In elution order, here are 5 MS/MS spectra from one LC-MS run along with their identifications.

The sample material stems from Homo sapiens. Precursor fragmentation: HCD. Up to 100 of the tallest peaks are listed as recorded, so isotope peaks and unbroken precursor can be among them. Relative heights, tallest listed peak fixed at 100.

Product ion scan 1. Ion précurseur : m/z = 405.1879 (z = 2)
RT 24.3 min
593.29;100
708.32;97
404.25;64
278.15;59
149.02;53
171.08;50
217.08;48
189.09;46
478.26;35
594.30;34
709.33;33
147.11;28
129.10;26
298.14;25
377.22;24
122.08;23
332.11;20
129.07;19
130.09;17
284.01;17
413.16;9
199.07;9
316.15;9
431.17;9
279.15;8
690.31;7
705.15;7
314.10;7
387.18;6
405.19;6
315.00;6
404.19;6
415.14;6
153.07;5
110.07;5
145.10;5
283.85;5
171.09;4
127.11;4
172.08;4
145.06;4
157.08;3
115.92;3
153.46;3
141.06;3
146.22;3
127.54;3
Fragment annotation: [(147.11, "y(1)"), (278.15, "y(2)"), (377.22, "y(3)"), (478.26, "y(4)"), (593.29, "y(5)"), (708.32, "y(6)"), (217.08, "b(2)"), (332.11, "b(3)"), (129.10, "y(1)-H2O"), (130.09, "y(1)-NH3"), (690.31, "y(6)-H2O"), (199.07, "b(2)-H2O"), (314.10, "b(3)-H2O"), (415.14, "b(4)-H2O"), (189.09, "a(2)"), (405.19, "p²⁺"), (298.14, "int. DTV-H2O"), (316.15, "int. DTV"), (431.17, "int. DDTV"), (279.15, "y(2) isotope"), (594.30, "y(5) isotope"), (709.33, "y(6) isotope")]
Suggested sequence: TDDTVMK, high

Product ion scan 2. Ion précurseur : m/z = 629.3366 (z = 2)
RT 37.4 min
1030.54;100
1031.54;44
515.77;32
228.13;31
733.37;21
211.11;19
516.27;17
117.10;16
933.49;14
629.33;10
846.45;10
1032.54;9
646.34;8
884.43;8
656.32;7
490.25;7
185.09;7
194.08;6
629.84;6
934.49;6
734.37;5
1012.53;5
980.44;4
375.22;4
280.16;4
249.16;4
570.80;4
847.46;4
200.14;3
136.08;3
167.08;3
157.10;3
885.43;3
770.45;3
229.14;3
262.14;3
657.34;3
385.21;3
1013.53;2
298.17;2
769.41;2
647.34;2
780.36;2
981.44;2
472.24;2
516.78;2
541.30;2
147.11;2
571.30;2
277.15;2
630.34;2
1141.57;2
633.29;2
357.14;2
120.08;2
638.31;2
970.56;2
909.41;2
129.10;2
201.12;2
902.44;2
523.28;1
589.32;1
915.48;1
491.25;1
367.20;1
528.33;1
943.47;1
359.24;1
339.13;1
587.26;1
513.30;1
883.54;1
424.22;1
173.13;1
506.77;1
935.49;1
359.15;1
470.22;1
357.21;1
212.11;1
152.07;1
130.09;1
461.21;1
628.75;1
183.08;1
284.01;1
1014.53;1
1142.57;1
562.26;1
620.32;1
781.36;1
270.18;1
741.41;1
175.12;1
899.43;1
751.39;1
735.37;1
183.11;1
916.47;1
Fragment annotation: [(147.11, "y(1)"), (262.14, "y(2)"), (375.22, "y(3)"), (490.25, "y(4)"), (589.32, "y(5)"), (646.34, "y(6)"), (733.37, "y(7)"), (846.45, "y(8)"), (933.49, "y(9)"), (1030.54, "y(10)"), (515.77, "y(10)²⁺"), (228.13, "b(2)"), (129.10, "y(1)-H2O"), (130.09, "y(1)-NH3"), (357.21, "y(3)-H2O"), (472.24, "y(4)-H2O"), (915.48, "y(9)-H2O"), (1012.53, "y(10)-H2O"), (506.77, "y(10)-H2O²⁺"), (1141.57, "y(11)-NH3"), (570.80, "y(11)-H2O²⁺"), (211.11, "b(2)-NH3"), (751.39, "b(8)-NH3"), (200.14, "a(2)"), (629.33, "p²⁺"), (157.10, "int. GV"), (167.08, "int. PS-H2O"), (173.13, "int. SI-CO"), (183.11, "int. SI-H2O"), (185.09, "int. PS"), (201.12, "int. SI"), (280.16, "int. PSI-H2O"), (298.17, "int. PSI"), (359.15, "int. SGVD"), (385.21, "int. PSIS"), (212.11, "b(2)-NH3 isotope"), (229.14, "b(2) isotope"), (491.25, "y(4) isotope"), (516.27, "y(10)²⁺ isotope"), (516.78, "y(10)²⁺ 2nd isotope"), (571.30, "y(11)-H2O²⁺ isotope"), (629.84, "p²⁺ isotope"), (630.34, "p²⁺ 2nd isotope"), (647.34, "y(6) isotope"), (734.37, "y(7) isotope"), (735.37, "y(7) 2nd isotope"), (847.46, "y(8) isotope"), (934.49, "y(9) isotope"), (935.49, "y(9) 2nd isotope"), (1013.53, "y(10)-H2O isotope"), (1014.53, "y(10)-H2O 2nd isotope"), (1031.54, "y(10) isotope"), (1032.54, "y(10) 2nd isotope"), (1142.57, "y(11)-NH3 isotope")]
Suggested sequence: VQPSISGVDLDK, high
Probably mixed in: YLAEFATGNDR, charge 2, m/z 628.80; its peaks: y(1) 175.12, b(2) 277.15, y(4) 461.21, y(5) 562.26, y(6) 633.29, y(7) 780.36, y(8) 909.41, y(9) 980.44

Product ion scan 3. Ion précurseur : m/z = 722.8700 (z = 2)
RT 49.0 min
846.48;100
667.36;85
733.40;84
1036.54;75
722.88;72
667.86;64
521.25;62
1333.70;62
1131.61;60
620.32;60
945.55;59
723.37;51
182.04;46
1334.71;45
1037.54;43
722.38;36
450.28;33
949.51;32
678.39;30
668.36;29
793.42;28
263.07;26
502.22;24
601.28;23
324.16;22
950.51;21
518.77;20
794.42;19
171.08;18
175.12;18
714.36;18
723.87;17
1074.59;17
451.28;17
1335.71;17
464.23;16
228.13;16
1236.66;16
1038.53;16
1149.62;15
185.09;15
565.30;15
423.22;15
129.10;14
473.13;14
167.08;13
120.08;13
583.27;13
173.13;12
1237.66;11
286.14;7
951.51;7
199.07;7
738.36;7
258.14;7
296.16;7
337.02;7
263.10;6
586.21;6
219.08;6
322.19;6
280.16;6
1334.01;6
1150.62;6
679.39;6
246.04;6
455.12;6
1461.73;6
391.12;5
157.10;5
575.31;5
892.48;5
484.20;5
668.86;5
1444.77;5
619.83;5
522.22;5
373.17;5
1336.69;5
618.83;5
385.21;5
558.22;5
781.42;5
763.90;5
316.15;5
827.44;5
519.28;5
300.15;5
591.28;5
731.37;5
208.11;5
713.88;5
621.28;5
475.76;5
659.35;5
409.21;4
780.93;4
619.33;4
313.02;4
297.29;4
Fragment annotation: [(175.12, "y(1)"), (322.19, "y(2)"), (450.28, "y(3)"), (678.39, "y(5)"), (793.42, "y(6)"), (892.48, "y(7)"), (949.51, "y(8)"), (1036.54, "y(9)"), (518.77, "y(9)²⁺"), (1149.62, "y(10)"), (575.31, "y(10)²⁺"), (1236.66, "y(11)"), (618.83, "y(11)²⁺"), (1333.70, "y(12)"), (667.36, "y(12)²⁺"), (409.21, "b(4)"), (1131.61, "y(10)-H2O"), (713.88, "p-H2O²⁺"), (714.36, "p-NH3²⁺"), (722.88, "p²⁺"), (258.14, "int. ISG"), (385.21, "int. PSIS"), (120.08, "immonium F"), (451.28, "y(3) isotope"), (519.28, "y(9)²⁺ isotope"), (619.33, "y(11)²⁺ isotope"), (619.83, "y(11)²⁺ 2nd isotope"), (667.86, "y(12)²⁺ isotope"), (668.36, "y(12)²⁺ 2nd isotope"), (668.86, "y(12)²⁺ 3rd isotope"), (679.39, "y(5) isotope"), (723.37, "p²⁺ isotope"), (723.87, "p²⁺ 2nd isotope"), (794.42, "y(6) isotope"), (950.51, "y(8) isotope"), (951.51, "y(8) 2nd isotope"), (1037.54, "y(9) isotope"), (1150.62, "y(10) isotope"), (1237.66, "y(11) isotope"), (1334.71, "y(12) isotope"), (1335.71, "y(12) 2nd isotope")]
Suggested sequence: [Gln->pyro-Glu]-QPSISGVDLDKFR, high

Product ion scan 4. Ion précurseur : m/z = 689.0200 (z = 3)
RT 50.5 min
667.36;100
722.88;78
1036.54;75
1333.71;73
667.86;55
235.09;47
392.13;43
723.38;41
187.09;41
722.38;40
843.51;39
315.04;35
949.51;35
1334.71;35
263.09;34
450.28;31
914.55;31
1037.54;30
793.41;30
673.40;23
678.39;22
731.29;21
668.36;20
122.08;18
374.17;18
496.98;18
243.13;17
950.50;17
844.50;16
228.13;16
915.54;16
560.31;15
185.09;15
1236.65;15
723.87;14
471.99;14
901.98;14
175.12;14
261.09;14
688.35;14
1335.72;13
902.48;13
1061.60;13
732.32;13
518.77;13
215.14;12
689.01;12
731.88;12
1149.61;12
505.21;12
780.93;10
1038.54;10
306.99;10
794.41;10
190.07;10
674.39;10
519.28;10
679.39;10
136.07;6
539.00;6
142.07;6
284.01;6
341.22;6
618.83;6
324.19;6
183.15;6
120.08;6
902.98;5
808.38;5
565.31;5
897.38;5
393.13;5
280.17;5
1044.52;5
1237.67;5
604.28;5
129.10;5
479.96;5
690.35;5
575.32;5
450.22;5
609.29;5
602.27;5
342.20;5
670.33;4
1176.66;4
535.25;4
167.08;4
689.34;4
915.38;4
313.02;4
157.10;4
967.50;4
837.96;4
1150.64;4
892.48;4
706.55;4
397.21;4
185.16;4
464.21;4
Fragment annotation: [(175.12, "y(1)"), (450.28, "y(3)"), (565.31, "y(4)"), (678.39, "y(5)"), (793.41, "y(6)"), (397.21, "y(6)²⁺"), (892.48, "y(7)"), (949.51, "y(8)"), (1036.54, "y(9)"), (518.77, "y(9)²⁺"), (1149.61, "y(10)"), (575.32, "y(10)²⁺"), (1236.65, "y(11)"), (618.83, "y(11)²⁺"), (1333.71, "y(12)"), (667.36, "y(12)²⁺"), (780.93, "y(14)²⁺"), (901.98, "y(16)²⁺"), (967.50, "y(17)²⁺"), (263.09, "b(2)"), (392.13, "b(3)"), (505.21, "b(4)"), (604.28, "b(5)"), (722.38, "y(13)-H2O²⁺"), (722.88, "y(13)-NH3²⁺"), (235.09, "a(2)"), (129.10, "int. GV-CO"), (157.10, "int. GV"), (167.08, "int. PS-H2O"), (185.09, "int. PS"), (215.14, "int. EL-CO"), (228.13, "int. VQ"), (243.13, "int. EL"), (261.09, "int. ME"), (324.19, "int. ELV-H2O"), (341.22, "int. LVQ"), (342.20, "int. ELV"), (374.17, "int. MEL"), (120.08, "immonium F"), (393.13, "b(3) isotope"), (519.28, "y(9)²⁺ isotope"), (667.86, "y(12)²⁺ isotope"), (668.36, "y(12)²⁺ 2nd isotope"), (679.39, "y(5) isotope"), (723.38, "y(13)-NH3²⁺ isotope"), (723.87, "y(13)-NH3²⁺ 2nd isotope"), (794.41, "y(6) isotope"), (1037.54, "y(9) isotope"), (1038.54, "y(9) 2nd isotope"), (1334.71, "y(12) isotope"), (1335.72, "y(12) 2nd isotope")]
Suggested sequence: MMELVQPSISGVDLDKFR, high

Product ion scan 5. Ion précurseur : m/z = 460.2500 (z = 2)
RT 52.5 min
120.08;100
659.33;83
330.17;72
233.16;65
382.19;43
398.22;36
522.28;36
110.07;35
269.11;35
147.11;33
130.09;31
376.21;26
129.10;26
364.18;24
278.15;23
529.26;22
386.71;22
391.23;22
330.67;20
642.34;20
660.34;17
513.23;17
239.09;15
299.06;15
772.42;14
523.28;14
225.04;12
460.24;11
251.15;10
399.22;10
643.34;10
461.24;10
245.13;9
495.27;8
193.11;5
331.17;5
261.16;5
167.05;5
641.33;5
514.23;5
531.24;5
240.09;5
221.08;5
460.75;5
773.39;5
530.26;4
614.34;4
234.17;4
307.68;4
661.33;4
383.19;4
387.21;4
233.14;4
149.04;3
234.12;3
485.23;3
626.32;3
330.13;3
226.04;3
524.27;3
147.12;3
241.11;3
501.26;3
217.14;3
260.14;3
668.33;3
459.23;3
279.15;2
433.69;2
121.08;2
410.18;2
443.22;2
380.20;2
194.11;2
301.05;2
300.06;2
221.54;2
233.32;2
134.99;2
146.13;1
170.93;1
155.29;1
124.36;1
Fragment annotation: [(147.11, "y(1)"), (278.15, "y(2)"), (391.23, "y(3)"), (522.28, "y(4)"), (659.33, "y(5)"), (330.17, "y(5)²⁺"), (772.42, "y(6)"), (386.71, "y(6)²⁺"), (261.16, "b(2)"), (398.22, "b(3)"), (529.26, "b(4)"), (642.34, "b(5)"), (773.39, "b(6)"), (129.10, "y(1)-H2O"), (130.09, "y(1)-NH3"), (260.14, "y(2)-H2O"), (380.20, "b(3)-H2O"), (233.16, "a(2)"), (460.24, "p²⁺"), (217.14, "int. ML-CO"), (241.11, "int. HM-CO"), (245.13, "int. ML"), (251.15, "int. LH"), (269.11, "int. HM"), (382.19, "int. LHM"), (495.27, "int. LHML"), (513.23, "int. HMLM"), (110.07, "immonium H"), (120.08, "immonium F"), (121.08, "immonium F isotope"), (234.17, "a(2) isotope"), (279.15, "y(2) isotope"), (330.67, "y(5)²⁺ isotope"), (331.17, "y(5)²⁺ 2nd isotope"), (383.19, "int. LHM isotope"), (399.22, "b(3) isotope"), (460.75, "p²⁺ isotope"), (514.23, "int. HMLM isotope"), (523.28, "y(4) isotope"), (530.26, "b(4) isotope"), (660.34, "y(5) isotope")]
Suggested sequence: FLHMLMK, fairly high